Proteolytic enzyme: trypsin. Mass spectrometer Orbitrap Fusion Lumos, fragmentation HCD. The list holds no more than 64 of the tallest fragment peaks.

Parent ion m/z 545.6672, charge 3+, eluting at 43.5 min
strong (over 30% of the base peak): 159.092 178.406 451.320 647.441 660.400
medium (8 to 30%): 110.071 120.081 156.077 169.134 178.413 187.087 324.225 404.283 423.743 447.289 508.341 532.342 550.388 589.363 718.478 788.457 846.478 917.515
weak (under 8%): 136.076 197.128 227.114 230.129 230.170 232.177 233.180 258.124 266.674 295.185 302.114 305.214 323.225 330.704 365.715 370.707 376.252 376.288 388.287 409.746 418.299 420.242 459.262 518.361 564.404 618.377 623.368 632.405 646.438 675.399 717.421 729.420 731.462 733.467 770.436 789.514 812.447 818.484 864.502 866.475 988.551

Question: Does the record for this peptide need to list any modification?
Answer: Yes. To be listed: a TMTpro tag on the N-terminus and a TMTpro tag on K10.

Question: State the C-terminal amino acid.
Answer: K = lysine.

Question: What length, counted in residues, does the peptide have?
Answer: 10 residues in total.

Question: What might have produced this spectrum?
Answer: [TMTpro]-VQGAWAAPVK[TMTpro] (confident, 99%)

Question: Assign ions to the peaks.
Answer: 159.092 is immonium W, 169.134 is int PV-CO, 197.128 is int PV, 230.129 is int AW-CO, 258.124 is int AW, 305.214 is tag ion, 324.225 is y(3)²⁺, 376.288 is a(1), 404.283 is b(1), 451.320 is y(1), 532.342 is b(2), 550.388 is y(2), 589.363 is b(3), 632.405 is a(4), 647.441 is y(3), 660.400 is b(4), 718.478 is y(4), 789.514 is y(5), 818.484 is a(5), 846.478 is b(5), 917.515 is b(6), 988.551 is b(7)